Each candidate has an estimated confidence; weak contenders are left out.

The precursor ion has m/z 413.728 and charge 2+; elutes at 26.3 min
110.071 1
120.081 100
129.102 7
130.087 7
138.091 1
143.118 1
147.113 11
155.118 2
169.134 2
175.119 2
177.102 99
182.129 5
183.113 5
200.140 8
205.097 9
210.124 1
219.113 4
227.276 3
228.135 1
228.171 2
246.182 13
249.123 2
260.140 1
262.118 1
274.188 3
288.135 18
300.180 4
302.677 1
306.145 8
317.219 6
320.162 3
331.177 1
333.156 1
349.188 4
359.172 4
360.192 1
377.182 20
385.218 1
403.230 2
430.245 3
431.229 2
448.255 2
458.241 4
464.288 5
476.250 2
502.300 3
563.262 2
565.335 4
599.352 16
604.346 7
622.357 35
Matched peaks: immonium F at 120.081 | a2 at 177.102 | y6 at 622.357 | int. GTFA at 377.182 | int. FGT-H2O at 288.135 | y2 at 246.182 | y1 at 147.113 | b2 at 205.097 | int. FGT at 306.145 | y1-H2O at 129.102 | y1-NH3 at 130.087 | y6-H2O at 604.346 | y3 at 317.219 | y4 at 464.288 | y5 at 565.335 | int. FA at 219.113 | int. TFA at 320.162 | int. TF at 249.123 | b6-H2O at 563.262 | y2-H2O at 228.171 | b3 at 262.118 | y6-H2O²⁺ at 302.677 | y7²⁺ at 385.218
Leading candidate: GFGTFAVK
Estimated confidence: 0.99
Precursor neutral mass: 825.441 Da
Specificity: one end was not made by the enzyme
Order not shown by the fragments: none

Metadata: Digestion protease: trypsin. Fragmentation technique: HCD.